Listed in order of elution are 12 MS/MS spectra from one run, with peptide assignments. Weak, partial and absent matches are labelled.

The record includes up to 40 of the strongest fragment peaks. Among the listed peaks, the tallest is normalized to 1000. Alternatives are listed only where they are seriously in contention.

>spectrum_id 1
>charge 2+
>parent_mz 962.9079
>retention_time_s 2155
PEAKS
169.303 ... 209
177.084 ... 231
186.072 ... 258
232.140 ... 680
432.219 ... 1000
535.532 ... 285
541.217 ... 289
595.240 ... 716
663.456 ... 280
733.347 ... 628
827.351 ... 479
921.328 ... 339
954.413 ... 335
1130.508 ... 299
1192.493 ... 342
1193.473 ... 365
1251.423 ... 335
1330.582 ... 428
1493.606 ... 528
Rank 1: VGDSVDAEGPAGDSVDAEGR with a sodium ion in place of a proton (+21.982 Da); the site is not settled
Reliability: 40%
Alternative assignments: n/a
Ions assigned: {"232.140": "y2", "432.219": "y4", "595.240": "b6", "733.347": "y7", "954.413": "precursor-NH3²⁺", "1130.508": "y12", "1192.493": "b13", "1330.582": "y14", "1493.606": "b16"}

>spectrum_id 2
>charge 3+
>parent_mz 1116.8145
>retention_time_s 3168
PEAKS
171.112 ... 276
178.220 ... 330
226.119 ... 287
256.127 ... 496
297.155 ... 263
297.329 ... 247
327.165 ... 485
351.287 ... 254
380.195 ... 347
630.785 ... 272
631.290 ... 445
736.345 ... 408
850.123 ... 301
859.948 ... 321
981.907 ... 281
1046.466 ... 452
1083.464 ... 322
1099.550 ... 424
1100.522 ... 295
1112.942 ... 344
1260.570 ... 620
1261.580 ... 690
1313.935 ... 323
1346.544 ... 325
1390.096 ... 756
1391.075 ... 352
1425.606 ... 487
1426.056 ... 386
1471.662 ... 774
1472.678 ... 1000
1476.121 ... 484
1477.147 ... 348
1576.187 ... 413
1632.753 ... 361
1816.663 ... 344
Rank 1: TPGAATASASGAAEDGAC[Carbamidomethyl]GC[Carbamidomethyl]LPN[Deamidated]PGTFEEC[Carbamidomethyl]HRK
Reliability: 35%
Alternative assignments: n/a
Ions assigned: {"171.112": "a2", "226.119": "internal-PGA", "256.127": "b3", "297.155": "internal-PGAA", "327.165": "b4", "380.195": "b5-H2O", "630.785": "y10²⁺", "981.907": "y16²⁺", "1260.570": "y10", "1261.580": "y10+i", "1346.544": "y25²⁺", "1390.096": "y26²⁺", "1425.606": "y27²⁺", "1472.678": "y12", "1476.121": "y28²⁺"}

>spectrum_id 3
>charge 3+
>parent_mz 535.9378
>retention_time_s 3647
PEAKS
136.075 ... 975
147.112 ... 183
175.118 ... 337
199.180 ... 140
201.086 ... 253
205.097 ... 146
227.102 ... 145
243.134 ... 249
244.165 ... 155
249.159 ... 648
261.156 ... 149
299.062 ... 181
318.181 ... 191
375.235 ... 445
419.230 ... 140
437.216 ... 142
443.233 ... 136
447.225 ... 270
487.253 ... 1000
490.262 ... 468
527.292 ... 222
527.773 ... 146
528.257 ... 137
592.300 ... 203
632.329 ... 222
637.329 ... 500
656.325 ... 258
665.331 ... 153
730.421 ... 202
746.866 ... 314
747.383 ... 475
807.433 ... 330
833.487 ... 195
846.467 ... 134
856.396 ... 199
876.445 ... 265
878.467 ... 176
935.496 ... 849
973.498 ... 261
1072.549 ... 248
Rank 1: LYQ[Deamidated]QHGAGLFDVTR
Reliability: 50%
Alternative assignments: LYQQ[Deamidated]HGAGLFDVTR (confidence 45%)
Too few site-determining ions to place the modification firmly.
Ions assigned (best match): {"136.075": "Imm-Y", "175.118": "y1", "249.159": "a2", "318.181": "internal-GLF", "375.235": "y3", "490.262": "y4", "527.773": "y10-H2O²⁺", "592.300": "y11-NH3²⁺", "637.329": "y5", "656.325": "y12-H2O²⁺", "665.331": "y12²⁺", "746.866": "y13²⁺", "807.433": "y7", "856.396": "b8", "878.467": "y8", "935.496": "y9", "1072.549": "y10"}

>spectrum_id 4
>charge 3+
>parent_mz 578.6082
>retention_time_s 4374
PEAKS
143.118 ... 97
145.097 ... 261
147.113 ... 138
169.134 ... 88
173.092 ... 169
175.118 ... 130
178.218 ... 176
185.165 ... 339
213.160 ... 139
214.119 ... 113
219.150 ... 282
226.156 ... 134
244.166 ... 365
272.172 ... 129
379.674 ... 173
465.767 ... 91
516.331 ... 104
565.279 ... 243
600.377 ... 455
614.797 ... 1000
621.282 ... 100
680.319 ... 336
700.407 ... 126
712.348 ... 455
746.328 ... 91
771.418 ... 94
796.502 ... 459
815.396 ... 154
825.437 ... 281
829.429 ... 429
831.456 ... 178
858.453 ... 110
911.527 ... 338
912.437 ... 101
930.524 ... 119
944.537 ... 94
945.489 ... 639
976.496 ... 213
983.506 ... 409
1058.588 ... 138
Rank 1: RVFITD[Dehydrated]DFHDMMPK
Reliability: 35%
Alternative assignments: RVFITDD[Dehydrated]FHDMMPK (confidence 35%); RVFIT[Dehydrated]DDFHDMMPK (confidence 15%)
Too few site-determining ions to place the modification firmly.
Ions assigned (best match): {"147.113": "y1", "226.156": "y2-H2O", "244.166": "y2", "379.674": "y6²⁺", "516.331": "b4", "614.797": "b10²⁺", "621.282": "y5", "680.319": "b11²⁺", "829.429": "b7", "976.496": "b8"}

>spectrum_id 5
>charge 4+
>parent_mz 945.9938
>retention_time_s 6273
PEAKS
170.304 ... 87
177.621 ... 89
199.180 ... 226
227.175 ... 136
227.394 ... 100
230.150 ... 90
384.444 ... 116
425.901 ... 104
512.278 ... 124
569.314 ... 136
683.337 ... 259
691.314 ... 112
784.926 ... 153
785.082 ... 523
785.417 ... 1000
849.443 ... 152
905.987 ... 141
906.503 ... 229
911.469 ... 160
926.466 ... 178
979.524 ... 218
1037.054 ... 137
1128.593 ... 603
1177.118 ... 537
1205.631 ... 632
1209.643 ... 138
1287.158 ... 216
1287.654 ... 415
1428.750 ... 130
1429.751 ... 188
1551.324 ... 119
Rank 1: unidentified

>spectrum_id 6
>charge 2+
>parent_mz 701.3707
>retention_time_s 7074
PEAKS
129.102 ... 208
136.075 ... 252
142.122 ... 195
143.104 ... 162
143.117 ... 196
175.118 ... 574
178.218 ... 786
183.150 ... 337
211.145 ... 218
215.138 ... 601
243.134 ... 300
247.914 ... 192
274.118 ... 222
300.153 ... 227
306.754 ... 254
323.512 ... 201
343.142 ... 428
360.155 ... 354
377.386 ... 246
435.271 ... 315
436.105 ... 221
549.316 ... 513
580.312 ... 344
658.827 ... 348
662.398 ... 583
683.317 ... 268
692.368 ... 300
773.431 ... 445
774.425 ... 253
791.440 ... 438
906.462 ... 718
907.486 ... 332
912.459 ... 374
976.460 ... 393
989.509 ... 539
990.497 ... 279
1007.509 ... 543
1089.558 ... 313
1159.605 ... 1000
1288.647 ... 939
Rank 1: LEGLT[Dehydrated]DEINFLR
Reliability: 85%
Alternative assignments: n/a
Ions assigned: {"175.118": "y1", "215.138": "a2", "243.134": "b2", "300.153": "b3", "435.271": "y3", "549.316": "y4", "580.312": "y10²⁺", "662.398": "y5", "692.368": "precursor-H2O²⁺", "773.431": "y6-H2O", "774.425": "y6-NH3", "791.440": "y6", "906.462": "y7", "989.509": "y8", "1159.605": "y10", "1288.647": "y11"}

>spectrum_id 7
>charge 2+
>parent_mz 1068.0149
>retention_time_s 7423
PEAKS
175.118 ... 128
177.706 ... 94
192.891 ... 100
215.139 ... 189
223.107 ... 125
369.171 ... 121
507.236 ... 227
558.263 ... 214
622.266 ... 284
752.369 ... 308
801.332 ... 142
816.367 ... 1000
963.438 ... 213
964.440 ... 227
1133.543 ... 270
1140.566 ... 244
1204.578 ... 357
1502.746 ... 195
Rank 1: TLMSAEANLAGLFPPN[Deamidated]GM[Oxidation]QR
Reliability: 90%
Alternative assignments: n/a
Ions assigned: {"175.118": "y1", "215.139": "b2", "507.236": "y4", "558.263": "y5-CH4SO", "622.266": "y5", "752.369": "y7-CH4SO", "816.367": "y7", "963.438": "y8", "964.440": "y8+i", "1133.543": "y10", "1204.578": "y11", "1502.746": "y14"}

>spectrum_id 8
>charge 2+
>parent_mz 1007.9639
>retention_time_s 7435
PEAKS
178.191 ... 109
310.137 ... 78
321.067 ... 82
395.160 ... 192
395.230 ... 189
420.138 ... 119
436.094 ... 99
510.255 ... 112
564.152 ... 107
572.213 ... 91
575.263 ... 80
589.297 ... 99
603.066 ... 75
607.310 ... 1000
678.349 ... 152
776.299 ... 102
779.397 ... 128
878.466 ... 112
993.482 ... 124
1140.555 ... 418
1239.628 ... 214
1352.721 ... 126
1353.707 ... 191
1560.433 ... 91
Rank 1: GADC[Carbamidomethyl]C[Carbamidomethyl]VLVFDVTAPN[Deamidated]TFK
Reliability: 99%
Alternative assignments: n/a
Ions assigned: {"321.067": "internal-C[Carbamidomethyl]C[Carbamidomethyl]", "395.230": "y3", "420.138": "internal-C[Carbamidomethyl]C[Carbamidomethyl]V", "436.094": "internal-DC[Carbamidomethyl]C[Carbamidomethyl]", "510.255": "y4", "564.152": "b5", "589.297": "y5-H2O", "607.310": "y5", "678.349": "y6", "776.299": "b7", "779.397": "y7", "878.466": "y8", "993.482": "y9", "1140.555": "y10", "1239.628": "y11", "1352.721": "y12"}

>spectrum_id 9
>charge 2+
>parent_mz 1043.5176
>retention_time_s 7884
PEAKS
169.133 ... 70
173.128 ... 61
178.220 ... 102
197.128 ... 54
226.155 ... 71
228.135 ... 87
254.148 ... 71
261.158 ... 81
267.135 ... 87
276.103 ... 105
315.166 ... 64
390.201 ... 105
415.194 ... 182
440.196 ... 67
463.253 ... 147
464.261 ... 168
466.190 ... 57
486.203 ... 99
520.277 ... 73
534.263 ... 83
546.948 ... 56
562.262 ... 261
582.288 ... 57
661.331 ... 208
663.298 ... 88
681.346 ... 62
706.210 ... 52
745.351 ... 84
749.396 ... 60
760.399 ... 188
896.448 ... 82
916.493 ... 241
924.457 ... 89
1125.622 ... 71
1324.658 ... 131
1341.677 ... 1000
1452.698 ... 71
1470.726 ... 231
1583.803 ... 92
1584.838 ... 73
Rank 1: GMSLNLEPDNVGVVVFGND[Dehydrated]K
Reliability: 40%
Alternative assignments: n/a
Ions assigned: {"228.135": "internal-LN", "276.103": "b3", "315.166": "internal-SLN", "415.194": "y4", "486.203": "b5-NH3", "562.262": "y5", "582.288": "internal-PDNVGV", "661.331": "y6", "745.351": "b7", "760.399": "y7", "916.493": "y9", "1324.658": "y13-NH3", "1341.677": "y13", "1452.698": "y14-H2O", "1470.726": "y14", "1583.803": "y15"}

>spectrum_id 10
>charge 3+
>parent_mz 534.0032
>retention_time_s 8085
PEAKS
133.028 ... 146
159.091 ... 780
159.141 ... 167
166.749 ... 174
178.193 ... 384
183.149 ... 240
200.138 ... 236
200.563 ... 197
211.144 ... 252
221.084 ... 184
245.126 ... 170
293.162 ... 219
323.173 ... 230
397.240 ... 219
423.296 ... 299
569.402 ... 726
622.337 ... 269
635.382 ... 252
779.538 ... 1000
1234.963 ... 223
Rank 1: AKPGPALWPLPLLVK
Reliability: 90%
Alternative assignments: n/a
Ions assigned: {"159.091": "Imm-W", "183.149": "internal-PL-CO", "200.138": "b2", "211.144": "internal-PL", "323.173": "internal-PGPA", "423.296": "internal-PLLV", "569.402": "y5", "622.337": "internal-PGPALW", "635.382": "b7", "779.538": "y7"}

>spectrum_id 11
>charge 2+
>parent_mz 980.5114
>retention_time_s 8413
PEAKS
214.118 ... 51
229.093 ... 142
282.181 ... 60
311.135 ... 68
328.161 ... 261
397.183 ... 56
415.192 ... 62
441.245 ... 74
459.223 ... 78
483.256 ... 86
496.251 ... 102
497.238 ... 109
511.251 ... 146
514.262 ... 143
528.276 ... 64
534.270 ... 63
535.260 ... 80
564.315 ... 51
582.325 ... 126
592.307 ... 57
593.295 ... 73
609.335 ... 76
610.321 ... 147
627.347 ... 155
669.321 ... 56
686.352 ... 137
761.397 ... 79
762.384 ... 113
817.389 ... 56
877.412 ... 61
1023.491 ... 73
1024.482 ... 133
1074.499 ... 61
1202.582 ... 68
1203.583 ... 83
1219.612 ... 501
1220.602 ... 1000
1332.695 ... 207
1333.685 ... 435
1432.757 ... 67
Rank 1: ISVNNVLPVFDN[Deamidated]LMQQK
Reliability: 65%
Alternative assignments: ISVNNVLPVFDNLMQQ[Deamidated]K (confidence 10%); ISVNNVLPVFDNLMQ[Deamidated]QK (confidence 10%)
Too few site-determining ions to place the modification firmly.
Ions assigned (best match): {"214.118": "internal-VN", "229.093": "internal-NN", "282.181": "b3-H2O", "328.161": "internal-VNN", "415.192": "internal-SVNN", "441.245": "internal-NNVL", "459.223": "internal-PVFD", "511.251": "b5-NH3", "528.276": "b5", "534.270": "y4", "609.335": "b6-H2O", "610.321": "b6-NH3", "627.347": "b6", "762.384": "y6", "877.412": "y7", "1024.482": "y8", "1202.582": "y10-H2O", "1203.583": "y10-NH3", "1220.602": "y10", "1333.685": "y11", "1432.757": "y12"}

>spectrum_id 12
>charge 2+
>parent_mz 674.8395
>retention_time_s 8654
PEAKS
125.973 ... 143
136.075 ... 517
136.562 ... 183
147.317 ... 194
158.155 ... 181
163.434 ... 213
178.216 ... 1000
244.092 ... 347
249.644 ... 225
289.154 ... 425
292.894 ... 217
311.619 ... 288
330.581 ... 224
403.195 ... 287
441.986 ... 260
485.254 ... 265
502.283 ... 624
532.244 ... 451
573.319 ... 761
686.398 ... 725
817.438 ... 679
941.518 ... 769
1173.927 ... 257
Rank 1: [Formyl]-FLNEMIAPVMR
Reliability: 90%
Alternative assignments: n/a
Ions assigned: {"244.092": "internal-NE", "289.154": "b2", "403.195": "b3", "485.254": "y4-NH3", "502.283": "y4", "532.244": "b4", "573.319": "y5", "686.398": "y6", "817.438": "y7"}

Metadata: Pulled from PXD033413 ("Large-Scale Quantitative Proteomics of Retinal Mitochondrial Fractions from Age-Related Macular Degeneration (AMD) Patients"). Sample: Homo sapiens. Protease for the digest: trypsin. Instrument = Orbitrap Fusion Lumos.